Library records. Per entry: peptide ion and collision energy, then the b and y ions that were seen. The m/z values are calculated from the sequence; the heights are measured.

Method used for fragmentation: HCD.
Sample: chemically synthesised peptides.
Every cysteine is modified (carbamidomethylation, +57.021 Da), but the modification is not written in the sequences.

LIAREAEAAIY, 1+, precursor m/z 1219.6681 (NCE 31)
mz 227.175 | intensity 21 | id b2; mz 454.314 | intensity 37 | id b4; mz 583.356 | intensity 17 | id b5; mz 783.436 | intensity 100 | id b7
mz 854.473 | intensity 28 | id b8; mz 925.510 | intensity 49 | id b9; mz 993.500 | intensity 24 | id y9; mz 1038.594 | intensity 81 | id b10

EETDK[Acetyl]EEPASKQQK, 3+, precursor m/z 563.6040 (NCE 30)
mz 147.113 | intensity 6 | id y1; mz 259.092 | intensity 19 | id b2; mz 275.171 | intensity 3 | id y2; mz 309.682 | intensity 4 | id y5²⁺
mz 345.201 | intensity 4 | id y6²⁺; mz 393.727 | intensity 89 | id y7²⁺; mz 403.230 | intensity 4 | id y3; mz 458.248 | intensity 16 | id y8²⁺
mz 522.770 | intensity 54 | id y9²⁺; mz 531.325 | intensity 5 | id y4; mz 607.822 | intensity 79 | id y10²⁺; mz 618.357 | intensity 17 | id y5
mz 645.273 | intensity 9 | id b5; mz 665.336 | intensity 78 | id y11²⁺; mz 689.394 | intensity 9 | id y6; mz 715.860 | intensity 100 | id y12²⁺
mz 774.315 | intensity 3 | id b6; mz 780.381 | intensity 7 | id y13²⁺; mz 786.447 | intensity 55 | id y7; mz 915.489 | intensity 9 | id y8
mz 1044.532 | intensity 8 | id y9

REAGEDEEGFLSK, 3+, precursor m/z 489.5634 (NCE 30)
mz 147.113 | intensity 15 | id y1; mz 234.145 | intensity 61 | id y2; mz 272.130 | intensity 2 | id b5²⁺; mz 286.151 | intensity 16 | id b2
mz 347.229 | intensity 29 | id y3; mz 357.188 | intensity 25 | id b3; mz 394.164 | intensity 1 | id b7²⁺; mz 414.210 | intensity 47 | id b4
mz 494.297 | intensity 13 | id y4; mz 543.252 | intensity 80 | id b5; mz 551.319 | intensity 88 | id y5; mz 658.279 | intensity 100 | id b6
mz 680.361 | intensity 55 | id y6; mz 787.322 | intensity 53 | id b7; mz 809.404 | intensity 12 | id y7; mz 924.431 | intensity 9 | id y8
mz 973.386 | intensity 10 | id b9; mz 1120.454 | intensity 5 | id b10

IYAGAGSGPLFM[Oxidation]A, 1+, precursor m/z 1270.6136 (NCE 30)
mz 237.090 | intensity 24 | id y2; mz 277.155 | intensity 5 | id b2; mz 384.159 | intensity 70 | id y3; mz 594.296 | intensity 100 | id y5
mz 651.317 | intensity 58 | id y6; mz 677.325 | intensity 10 | id b8; mz 738.349 | intensity 8 | id y7; mz 774.378 | intensity 11 | id b9
mz 795.371 | intensity 23 | id y8; mz 866.408 | intensity 9 | id y9; mz 887.462 | intensity 15 | id b10; mz 923.429 | intensity 11 | id y10
mz 994.466 | intensity 10 | id y11; mz 1034.531 | intensity 12 | id b11